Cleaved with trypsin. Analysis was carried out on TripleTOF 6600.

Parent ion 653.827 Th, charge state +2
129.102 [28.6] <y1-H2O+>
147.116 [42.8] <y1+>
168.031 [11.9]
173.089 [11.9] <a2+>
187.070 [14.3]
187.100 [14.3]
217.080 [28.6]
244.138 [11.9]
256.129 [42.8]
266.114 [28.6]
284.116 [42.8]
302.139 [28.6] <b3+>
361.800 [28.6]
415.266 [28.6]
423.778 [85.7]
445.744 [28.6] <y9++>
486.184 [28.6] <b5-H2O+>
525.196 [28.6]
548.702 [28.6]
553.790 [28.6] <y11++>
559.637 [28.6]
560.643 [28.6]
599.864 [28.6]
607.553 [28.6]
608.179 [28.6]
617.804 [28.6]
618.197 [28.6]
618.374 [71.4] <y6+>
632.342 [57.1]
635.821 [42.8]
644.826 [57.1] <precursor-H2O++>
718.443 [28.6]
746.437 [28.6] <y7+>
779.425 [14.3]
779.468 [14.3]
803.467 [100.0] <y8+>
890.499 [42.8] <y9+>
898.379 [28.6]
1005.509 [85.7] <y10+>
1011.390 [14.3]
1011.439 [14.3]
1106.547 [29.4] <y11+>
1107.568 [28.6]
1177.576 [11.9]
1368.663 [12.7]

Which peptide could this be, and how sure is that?
EATDSGQSTGILK
How sure: 99%

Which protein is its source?
Trafficking protein particle complex subunit 11 (CEY00_Acc01122, A0A2R6S2U6), residues 59 to 71.